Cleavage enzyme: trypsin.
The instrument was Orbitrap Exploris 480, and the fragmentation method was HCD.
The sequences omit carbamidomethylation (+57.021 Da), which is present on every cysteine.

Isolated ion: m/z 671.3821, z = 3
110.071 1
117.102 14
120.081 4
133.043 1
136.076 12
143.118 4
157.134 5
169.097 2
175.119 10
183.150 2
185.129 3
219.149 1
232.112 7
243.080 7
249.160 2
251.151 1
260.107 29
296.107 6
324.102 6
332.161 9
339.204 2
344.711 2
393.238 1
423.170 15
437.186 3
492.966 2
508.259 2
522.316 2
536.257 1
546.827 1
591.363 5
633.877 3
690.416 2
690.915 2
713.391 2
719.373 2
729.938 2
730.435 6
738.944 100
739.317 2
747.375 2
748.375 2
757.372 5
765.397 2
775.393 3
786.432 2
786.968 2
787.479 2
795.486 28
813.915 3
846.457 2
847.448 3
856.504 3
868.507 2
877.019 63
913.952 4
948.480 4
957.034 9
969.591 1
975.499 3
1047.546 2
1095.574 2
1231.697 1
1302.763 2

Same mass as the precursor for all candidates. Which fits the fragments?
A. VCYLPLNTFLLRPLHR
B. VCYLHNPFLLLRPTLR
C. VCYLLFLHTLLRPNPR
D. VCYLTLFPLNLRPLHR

A, peptide VCYLPLNTFLLRPLHR. Matched fragment ions of the b and y series: 11 for A, 8 for B, 8 for C and 9 for D.

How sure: high, 99%
Marked peaks:
- imm. H, 110.071
- imm. F, 120.081
- imm. C(cam), 133.043
- imm. Y, 136.076
- y1, 175.119
- a2, 232.112
- int(LH), 251.151
- b2, 260.107
- int(CY-CO), 296.107
- int(CY), 324.102
- b3, 423.170
- int(CYL), 437.186
- a4, 508.259
- y4, 522.316
- b4, 536.257
- y10 2+, 633.877
- y11 2+, 690.416
- y11 2+ M+1, 690.915
- y12-H2O 2+, 729.938
- y12-NH3 2+, 730.435
- y12 2+, 738.944
- y13-NH3 2+, 786.968
- y13 2+, 795.486
- y14-NH3 2+, 868.507
- y14 2+, 877.019
- y15 2+, 957.034